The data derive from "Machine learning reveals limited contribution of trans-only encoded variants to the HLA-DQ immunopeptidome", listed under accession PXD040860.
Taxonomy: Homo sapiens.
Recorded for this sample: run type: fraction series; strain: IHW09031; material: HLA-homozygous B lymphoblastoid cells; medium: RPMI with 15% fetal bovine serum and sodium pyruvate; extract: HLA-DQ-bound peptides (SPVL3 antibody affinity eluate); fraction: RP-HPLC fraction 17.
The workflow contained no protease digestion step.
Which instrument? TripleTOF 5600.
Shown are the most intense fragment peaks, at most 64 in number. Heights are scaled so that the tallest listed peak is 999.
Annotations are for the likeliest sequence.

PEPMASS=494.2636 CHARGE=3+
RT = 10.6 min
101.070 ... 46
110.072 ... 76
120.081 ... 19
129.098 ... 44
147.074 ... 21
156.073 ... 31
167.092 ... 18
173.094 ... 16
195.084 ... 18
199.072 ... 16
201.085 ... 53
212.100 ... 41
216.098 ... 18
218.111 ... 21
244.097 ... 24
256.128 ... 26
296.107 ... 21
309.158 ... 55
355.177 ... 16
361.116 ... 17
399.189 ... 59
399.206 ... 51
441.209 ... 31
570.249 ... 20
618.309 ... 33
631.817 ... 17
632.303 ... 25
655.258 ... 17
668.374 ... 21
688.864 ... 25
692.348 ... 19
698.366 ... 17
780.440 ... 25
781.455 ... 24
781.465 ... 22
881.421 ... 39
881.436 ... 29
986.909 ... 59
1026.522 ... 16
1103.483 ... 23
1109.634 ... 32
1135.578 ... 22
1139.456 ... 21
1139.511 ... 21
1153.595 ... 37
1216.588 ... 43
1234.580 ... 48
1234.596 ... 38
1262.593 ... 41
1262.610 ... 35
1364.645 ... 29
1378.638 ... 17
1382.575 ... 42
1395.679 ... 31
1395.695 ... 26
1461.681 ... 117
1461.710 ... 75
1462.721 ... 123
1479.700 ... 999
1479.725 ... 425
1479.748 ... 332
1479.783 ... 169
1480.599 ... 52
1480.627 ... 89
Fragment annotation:
- y1, 156.073
- y4, 441.209
- y5, 570.249
- y6, 698.366
- y10, 1109.634
- b2, 244.097
- y4-H2O²⁺, 212.100
- a2, 216.098
- Q immonium, 101.070
- H immonium, 110.072
Match: NEQVKAIKELGDH [90%]
PTMs: none
Elemental formula: C63H105N19O22
Monoisotopic mass: 1479.7682 Da
Error: +0.5 ppm
Cleavages seen: 6 of 12
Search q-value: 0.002
From protein: Ferritin heavy chain (FTH1, P02794)
Organism: Homo sapiens
Observed mass: 1479.769 Da
Order not fixed by the main ion series: N1-E2, V4-I7, L10-D12